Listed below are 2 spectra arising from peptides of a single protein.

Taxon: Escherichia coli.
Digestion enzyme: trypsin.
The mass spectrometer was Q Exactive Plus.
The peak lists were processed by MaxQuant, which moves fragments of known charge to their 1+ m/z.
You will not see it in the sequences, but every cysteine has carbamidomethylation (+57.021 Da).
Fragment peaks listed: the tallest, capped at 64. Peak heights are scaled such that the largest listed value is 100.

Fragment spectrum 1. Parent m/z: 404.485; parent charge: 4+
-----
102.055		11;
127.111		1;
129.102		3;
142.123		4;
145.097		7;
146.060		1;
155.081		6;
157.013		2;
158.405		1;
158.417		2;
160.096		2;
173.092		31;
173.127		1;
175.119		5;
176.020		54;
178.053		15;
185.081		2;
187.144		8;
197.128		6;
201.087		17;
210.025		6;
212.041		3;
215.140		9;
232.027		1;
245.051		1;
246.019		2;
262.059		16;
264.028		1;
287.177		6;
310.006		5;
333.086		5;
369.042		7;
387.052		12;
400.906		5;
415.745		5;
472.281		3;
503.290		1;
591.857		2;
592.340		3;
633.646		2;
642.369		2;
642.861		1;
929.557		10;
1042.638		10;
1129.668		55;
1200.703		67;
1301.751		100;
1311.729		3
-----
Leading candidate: AEITASLVKELRER 99%
Peak labels:
| m/z | ion |
|---|---|
| 102.055 | E immonium |
| 173.092 | a2 |
| 175.119 | y1 |
| 187.144 | int(IT-CO) |
| 197.128 | int(IT-H2O) |
| 201.087 | b2 |
| 215.140 | int(IT) |
| 287.177 | y4++ |
| 400.906 | y10+++ |
| 415.745 | y6++ |
| 472.281 | y12+++ |
| 592.340 | y10-NH3++ |
| 642.369 | y11-H2O++ |
| 642.861 | y11-NH3++ |
| 929.557 | y7 |
| 1042.638 | y8 |
| 1129.668 | y9 |
| 1200.703 | y10 |
| 1301.751 | y11 |

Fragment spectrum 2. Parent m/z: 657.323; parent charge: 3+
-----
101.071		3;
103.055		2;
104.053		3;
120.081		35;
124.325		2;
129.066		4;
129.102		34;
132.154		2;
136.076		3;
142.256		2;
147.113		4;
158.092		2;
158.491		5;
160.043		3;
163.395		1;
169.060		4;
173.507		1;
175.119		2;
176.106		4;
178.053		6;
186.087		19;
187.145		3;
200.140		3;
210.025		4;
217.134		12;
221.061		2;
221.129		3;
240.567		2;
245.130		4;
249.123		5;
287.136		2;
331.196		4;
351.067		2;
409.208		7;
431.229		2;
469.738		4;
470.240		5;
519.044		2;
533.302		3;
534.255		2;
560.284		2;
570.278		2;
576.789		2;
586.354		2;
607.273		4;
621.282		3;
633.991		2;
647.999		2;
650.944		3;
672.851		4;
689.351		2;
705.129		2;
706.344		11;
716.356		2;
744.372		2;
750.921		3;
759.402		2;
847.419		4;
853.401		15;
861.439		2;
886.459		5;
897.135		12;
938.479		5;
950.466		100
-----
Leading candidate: FTGEVSLTGQPFVM[Oxidation]EPSK 99%
Peak labels:
| m/z | ion |
|---|---|
| 101.071 | Q immonium |
| 104.053 | M immonium |
| 120.081 | F immonium |
| 129.102 | y1-H2O |
| 147.113 | y1 |
| 158.092 | int(GQ-CO) |
| 186.087 | int(GQ) |
| 217.134 | int(PF-CO) |
| 221.129 | a2 |
| 245.130 | int(PF) |
| 249.123 | b2 |
| 287.136 | int(TGQ) |
| 331.196 | y3 |
| 534.255 | b5 |
| 607.273 | y5 |
| 621.282 | b6 |
| 706.344 | y6 |
| 716.356 | b7-H2O |
| 853.401 | y7 |
| 861.439 | y16++ |
| 950.466 | y8 |

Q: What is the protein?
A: Elongation factor Ts (tsf, P0A6P3).

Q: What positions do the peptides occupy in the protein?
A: AEITASLVKELRER (2-15), FTGEVSLTGQPFVMEPSK (223-240).

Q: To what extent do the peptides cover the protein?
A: 32 of 283 residues; coverage 11%.